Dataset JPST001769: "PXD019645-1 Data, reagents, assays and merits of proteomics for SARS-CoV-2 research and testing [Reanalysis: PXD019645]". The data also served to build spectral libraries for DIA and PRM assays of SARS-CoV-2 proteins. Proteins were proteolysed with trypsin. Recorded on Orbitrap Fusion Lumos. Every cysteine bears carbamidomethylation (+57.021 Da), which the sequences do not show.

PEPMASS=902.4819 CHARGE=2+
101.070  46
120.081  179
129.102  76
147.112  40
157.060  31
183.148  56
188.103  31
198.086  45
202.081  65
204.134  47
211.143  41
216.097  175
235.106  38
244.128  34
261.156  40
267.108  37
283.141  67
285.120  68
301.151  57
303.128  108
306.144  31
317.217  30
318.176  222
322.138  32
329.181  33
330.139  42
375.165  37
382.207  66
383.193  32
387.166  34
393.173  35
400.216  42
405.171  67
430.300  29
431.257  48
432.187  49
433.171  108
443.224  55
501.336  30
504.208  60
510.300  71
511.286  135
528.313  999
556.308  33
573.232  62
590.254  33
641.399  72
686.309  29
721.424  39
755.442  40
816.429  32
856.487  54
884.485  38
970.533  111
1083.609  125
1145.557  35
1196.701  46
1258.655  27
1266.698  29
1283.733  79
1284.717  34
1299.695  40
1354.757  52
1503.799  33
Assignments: 147.112 -> y1 +K | 261.156 -> y2 +N | 318.176 -> y3 +G | 431.257 -> y4 +I | 528.313 -> y5 +P | 641.399 -> y6 +I | 755.442 -> y7 +N | 856.487 -> y8 +T | 970.533 -> y9 +N | 1083.609 -> y10 +L | 1196.701 -> y11 +L | 1283.733 -> y12 +S | 1354.757 -> y13 +A | 216.097 -> b2 +QS | 303.128 -> b3 +S | 129.102 -> y1-H2O | 244.128 -> y2-NH3 | 301.151 -> y3-NH3 | 511.286 -> y5-NH3 | 1266.698 -> y12-NH3 | 198.086 -> b2-H2O | 285.120 -> b3-H2O | 432.187 -> b4-H2O | 433.171 -> b4-NH3 | 504.208 -> b5-NH3 | 590.254 -> b6-H2O | 816.429 -> b8-H2O | 1145.557 -> b11-H2O | 1258.655 -> b12-H2O | 101.070 -> a1 | 188.103 -> a2 | 183.148 -> int. IP-CO | 211.143 -> int. IP | 235.106 -> int. SF | 306.144 -> int. SFA | 322.138 -> int. SSF | 329.181 -> int. LNT | 330.139 -> int. NTN | 382.207 -> int. PIGN | 393.173 -> int. SSFA | 443.224 -> int. LNTN | 120.081 -> imm F
Best match: QSSFASLLNTNIPIGNK (55%); QSSFASLLNTNLPIGNK (40%)
Neutral mass: 1802.949 Da